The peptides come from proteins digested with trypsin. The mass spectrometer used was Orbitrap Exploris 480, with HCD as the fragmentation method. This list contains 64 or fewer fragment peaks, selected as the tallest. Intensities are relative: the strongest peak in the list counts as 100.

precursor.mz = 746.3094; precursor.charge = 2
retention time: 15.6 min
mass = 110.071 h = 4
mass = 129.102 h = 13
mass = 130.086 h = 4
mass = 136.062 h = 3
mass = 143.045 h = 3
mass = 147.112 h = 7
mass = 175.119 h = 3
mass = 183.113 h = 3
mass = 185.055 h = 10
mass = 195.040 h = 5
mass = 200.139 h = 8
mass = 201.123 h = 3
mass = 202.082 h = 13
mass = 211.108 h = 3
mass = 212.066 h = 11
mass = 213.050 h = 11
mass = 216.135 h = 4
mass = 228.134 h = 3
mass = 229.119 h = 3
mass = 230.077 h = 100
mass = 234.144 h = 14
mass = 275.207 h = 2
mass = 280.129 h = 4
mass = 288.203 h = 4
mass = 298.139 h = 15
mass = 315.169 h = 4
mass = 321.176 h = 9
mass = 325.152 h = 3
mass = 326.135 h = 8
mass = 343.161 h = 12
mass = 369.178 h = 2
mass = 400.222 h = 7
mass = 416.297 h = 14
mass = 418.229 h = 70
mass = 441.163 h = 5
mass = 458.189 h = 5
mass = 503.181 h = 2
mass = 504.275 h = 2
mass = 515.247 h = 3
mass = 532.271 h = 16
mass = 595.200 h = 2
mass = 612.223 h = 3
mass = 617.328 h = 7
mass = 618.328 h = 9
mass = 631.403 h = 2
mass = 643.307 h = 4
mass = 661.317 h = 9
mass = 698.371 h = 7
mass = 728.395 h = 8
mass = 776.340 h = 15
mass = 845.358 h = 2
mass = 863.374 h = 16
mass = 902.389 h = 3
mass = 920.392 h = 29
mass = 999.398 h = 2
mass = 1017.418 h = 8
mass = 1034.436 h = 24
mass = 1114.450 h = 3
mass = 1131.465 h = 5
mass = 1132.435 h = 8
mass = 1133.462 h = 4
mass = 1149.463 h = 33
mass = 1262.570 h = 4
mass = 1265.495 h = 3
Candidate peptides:
1. DNLDNGSDENPSSK | almost certain
Mods: none | Chemical formula: C57H90N18O29 | Monoisotopic mass: 1490.6121 Da | Mass error: -5.3 ppm | Share of listed intensity explained: 78% | Bond coverage: 12 of 13 | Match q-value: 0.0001 | Neutral mass: 1490.604 Da
Peak identities: 147.112 -> y1, 234.144 -> y2, 321.176 -> y3, 418.229 -> y4, 532.271 -> y5, 661.317 -> y6, 776.340 -> y7, 863.374 -> y8, 920.392 -> y9, 1034.436 -> y10, 1149.463 -> y11, 230.077 -> b2, 343.161 -> b3, 458.189 -> b4, 129.102 -> y1-H2O, 130.086 -> y1-NH3, 216.135 -> y2-H2O, 400.222 -> y4-H2O, 515.247 -> y5-NH3, 643.307 -> y6-H2O, 845.358 -> y8-H2O, 902.389 -> y9-H2O, 1017.418 -> y10-NH3, 1132.435 -> y11-NH3, 212.066 -> b2-H2O, 213.050 -> b2-NH3, 325.152 -> b3-H2O, 326.135 -> b3-NH3, 441.163 -> b4-NH3, 612.223 -> b6-NH3, 202.082 -> a2, 315.169 -> a3, 200.139 -> internal NL-CO, 201.123 -> internal LD-CO, 228.134 -> internal NL, 229.119 -> internal LD